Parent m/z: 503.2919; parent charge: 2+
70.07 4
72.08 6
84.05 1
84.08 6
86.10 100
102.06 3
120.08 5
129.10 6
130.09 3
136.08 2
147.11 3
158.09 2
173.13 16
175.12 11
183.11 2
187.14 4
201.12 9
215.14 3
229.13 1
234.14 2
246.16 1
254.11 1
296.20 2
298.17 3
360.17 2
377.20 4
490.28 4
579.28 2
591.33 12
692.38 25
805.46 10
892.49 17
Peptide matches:
1) ISITTLMAR (prob. 99%)
Chemical formula: C43H80N12O13S
Mass error: +0.4 ppm
Backbone bonds with an ion: 8 of 8
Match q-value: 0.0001
Measured neutral mass: 1004.569 Da
Order taken from the database: none
Peak assignments: 86.10 is immonium L/I, 158.09 is y1-NH3, 173.13 is a2, 175.12 is y1, 183.11 is b2-H2O, 187.14 is int. IT-CO, 201.12 is b2, 215.14 is int. IT, 229.13 is y2-NH3, 246.16 is y2, 296.20 is b3-H2O, 360.17 is y3-NH3, 377.20 is y3, 490.28 is y4, 591.33 is y5, 692.38 is y6, 805.46 is y7, 892.49 is y8

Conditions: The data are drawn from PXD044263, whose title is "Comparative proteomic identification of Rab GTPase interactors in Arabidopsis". The sample was sourced from Arabidopsis thaliana. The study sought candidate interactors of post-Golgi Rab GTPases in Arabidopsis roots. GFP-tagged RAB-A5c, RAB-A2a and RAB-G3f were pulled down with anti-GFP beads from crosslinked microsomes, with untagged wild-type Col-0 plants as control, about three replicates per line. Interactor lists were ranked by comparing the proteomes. The sample: strain: Col-0; material: roots; treatment: naphthyl acetic acid; dose: 5 µM; time: 3 days after treatment (17 days growth); medium: 0.3x Murashige and Skoog, 1% sucrose, liquid; extract: anti-GFP co-immunoprecipitation of crosslinked microsomes. The digesting enzyme was trypsin. MS instrument: Q Exactive.